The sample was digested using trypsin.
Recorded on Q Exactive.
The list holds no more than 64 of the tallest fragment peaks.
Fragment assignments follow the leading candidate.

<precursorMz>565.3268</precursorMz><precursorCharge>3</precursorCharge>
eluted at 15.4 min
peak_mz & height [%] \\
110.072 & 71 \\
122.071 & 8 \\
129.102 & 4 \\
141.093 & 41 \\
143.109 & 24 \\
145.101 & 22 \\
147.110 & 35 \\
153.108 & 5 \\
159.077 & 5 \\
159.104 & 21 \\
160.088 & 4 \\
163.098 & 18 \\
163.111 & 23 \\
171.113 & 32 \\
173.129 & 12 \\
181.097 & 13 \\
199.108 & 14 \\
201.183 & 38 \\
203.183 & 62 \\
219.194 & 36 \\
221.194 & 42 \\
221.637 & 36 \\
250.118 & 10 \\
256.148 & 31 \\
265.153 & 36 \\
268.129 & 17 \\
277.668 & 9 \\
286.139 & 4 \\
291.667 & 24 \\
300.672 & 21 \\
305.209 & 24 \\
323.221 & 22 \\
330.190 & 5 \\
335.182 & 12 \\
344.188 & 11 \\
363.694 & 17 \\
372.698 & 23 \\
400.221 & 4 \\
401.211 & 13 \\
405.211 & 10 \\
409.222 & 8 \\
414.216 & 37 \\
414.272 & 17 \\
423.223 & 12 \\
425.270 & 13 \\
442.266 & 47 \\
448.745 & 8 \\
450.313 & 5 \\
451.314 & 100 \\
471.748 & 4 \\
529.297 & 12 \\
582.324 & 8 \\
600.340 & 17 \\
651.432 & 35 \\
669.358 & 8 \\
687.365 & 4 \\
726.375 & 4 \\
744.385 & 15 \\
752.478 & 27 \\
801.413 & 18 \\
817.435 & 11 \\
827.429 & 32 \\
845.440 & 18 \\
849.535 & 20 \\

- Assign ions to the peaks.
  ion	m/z
H immonium	110.07
SA internal	159.08
TP-CO internal	171.11
TP-H2O internal	181.10
TP internal	199.11
b1++	221.64
b2-H2O++	256.15
b2++	265.15
PTS-H2O internal	268.13
PTS internal	286.14
b3-H2O++	291.67
b3++	300.67
intact tag	305.21
b4-H2O++	335.18
b4++	344.19
b5-H2O++	363.69
b5++	372.70
b6-H2O++	414.22
a1+	414.27
b6++	423.22
y5++	425.27
b1+	442.27
y1+	451.31
b7++	471.75
b2+	529.30
b3-H2O+	582.32
b3+	600.34
y3+	651.43
b4-H2O+	669.36
b4+	687.37
b5-H2O+	726.38
b5+	744.39
y4+	752.48
b6-H2O+	827.43
b6+	845.44
y5+	849.54

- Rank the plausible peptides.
  [+304.2054]-HSASGTPTSIK[+304.2054], very strong, 99%